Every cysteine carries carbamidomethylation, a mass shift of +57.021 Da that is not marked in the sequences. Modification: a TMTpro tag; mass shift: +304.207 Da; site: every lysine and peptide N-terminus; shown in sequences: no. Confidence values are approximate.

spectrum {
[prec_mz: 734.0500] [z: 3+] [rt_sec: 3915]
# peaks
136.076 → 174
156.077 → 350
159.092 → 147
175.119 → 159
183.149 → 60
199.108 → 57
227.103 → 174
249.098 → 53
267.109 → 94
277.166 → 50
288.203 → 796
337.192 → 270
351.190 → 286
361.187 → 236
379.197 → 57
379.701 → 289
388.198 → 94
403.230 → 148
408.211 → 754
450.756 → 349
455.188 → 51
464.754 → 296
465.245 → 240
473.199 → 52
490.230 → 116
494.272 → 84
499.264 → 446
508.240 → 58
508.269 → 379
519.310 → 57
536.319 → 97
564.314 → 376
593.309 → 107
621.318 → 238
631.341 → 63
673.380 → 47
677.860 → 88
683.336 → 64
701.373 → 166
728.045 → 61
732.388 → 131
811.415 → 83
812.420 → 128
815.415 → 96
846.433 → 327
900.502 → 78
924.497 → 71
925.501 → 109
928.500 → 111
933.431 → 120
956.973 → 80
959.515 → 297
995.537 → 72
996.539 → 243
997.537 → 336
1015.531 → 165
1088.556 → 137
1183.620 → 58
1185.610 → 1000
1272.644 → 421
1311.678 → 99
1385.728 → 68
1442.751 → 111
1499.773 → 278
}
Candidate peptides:
#1 CVHGGLSPEINTLDDIR	0.99
Calculated monoisotopic mass: 2199.1279 Da
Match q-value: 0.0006
Source protein: Protein phosphatase 3 catalytic subunit alpha (Ppp3ca, P63328)
Observed mass: 2199.128 Da
Cleavage: one end was not made by the enzyme
Fragment matches:
* 175.12 = y1+
* 199.11 = int PE-CO
* 227.10 = int PE
* 288.20 = y2+
* 351.19 = b3++
* 379.70 = b4++
* 403.23 = y3+
* 408.21 = b5++
* 464.75 = b6++
* 465.25 = b1+
* 499.26 = b7-H2O++
* 508.27 = b7++
* 536.32 = a2+
* 564.31 = b2+
* 593.31 = y10++
* 621.32 = b9++
* 631.34 = y5+
* 673.38 = a3+
* 677.86 = b10++
* 701.37 = b3+
* 728.05 = precursor-H2O+++
* 732.39 = y6+
* 815.42 = b5+
* 846.43 = y7+
* 900.50 = a6+
* 928.50 = b6+
* 956.97 = b15++
* 959.52 = y8+
* 1015.53 = b7+
* 1088.56 = y9+
* 1185.61 = y10+
* 1272.64 = y11+
* 1385.73 = y12+
* 1442.75 = y13+
* 1499.77 = y14+

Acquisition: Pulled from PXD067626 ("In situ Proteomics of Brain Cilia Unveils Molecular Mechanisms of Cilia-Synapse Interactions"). Organism: Mus musculus. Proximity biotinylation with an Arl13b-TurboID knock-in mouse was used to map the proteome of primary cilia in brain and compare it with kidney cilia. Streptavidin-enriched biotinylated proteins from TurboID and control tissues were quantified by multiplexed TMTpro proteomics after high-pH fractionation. Sample details: extract: streptavidin-enriched biotinylated proteins; fraction: fraction 4. The digesting enzyme was trypsin. The peptide ions were fragmented by HCD.